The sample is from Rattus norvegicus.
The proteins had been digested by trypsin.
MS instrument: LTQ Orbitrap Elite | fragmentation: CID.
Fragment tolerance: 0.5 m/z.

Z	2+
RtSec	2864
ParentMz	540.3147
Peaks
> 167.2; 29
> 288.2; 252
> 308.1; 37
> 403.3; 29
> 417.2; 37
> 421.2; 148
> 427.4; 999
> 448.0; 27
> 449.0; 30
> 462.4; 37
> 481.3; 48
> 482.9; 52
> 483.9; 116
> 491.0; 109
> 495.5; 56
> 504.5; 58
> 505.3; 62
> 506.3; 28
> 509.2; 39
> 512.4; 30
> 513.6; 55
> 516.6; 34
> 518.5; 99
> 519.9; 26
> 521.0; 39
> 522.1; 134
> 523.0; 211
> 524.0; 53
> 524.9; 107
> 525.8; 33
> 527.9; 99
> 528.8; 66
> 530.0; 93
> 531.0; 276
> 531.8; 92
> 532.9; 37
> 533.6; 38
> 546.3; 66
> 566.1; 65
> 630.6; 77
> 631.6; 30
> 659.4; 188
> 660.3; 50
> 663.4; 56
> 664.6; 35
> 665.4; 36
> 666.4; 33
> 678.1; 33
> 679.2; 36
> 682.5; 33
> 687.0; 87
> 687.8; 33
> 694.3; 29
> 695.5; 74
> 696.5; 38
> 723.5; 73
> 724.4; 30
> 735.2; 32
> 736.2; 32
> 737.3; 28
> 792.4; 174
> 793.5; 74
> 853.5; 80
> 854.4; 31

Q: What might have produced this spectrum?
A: LLH[Carbamidomethyl]IEELR
Probability: 90%
Next best: none close

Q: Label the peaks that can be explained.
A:
* 288.2 = y2+
* 417.2 = y3+
* 546.3 = y4+
* 659.4 = y5+
* 853.5 = y6+
* 427.4 = y6++
* 483.9 = y7++
* 421.2 = b3+
* 663.4 = b5+
* 792.4 = b6+
* 403.3 = b3-H2O+
* 660.3 = y5+ isotope
* 793.5 = b6+ isotope
* 854.4 = y6+ isotope

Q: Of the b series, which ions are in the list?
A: b3, b5 and b6.

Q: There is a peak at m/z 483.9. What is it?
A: Ion y7++ is the peak at m/z 483.9: the last 7 residues (LHIEELR), charge 2+.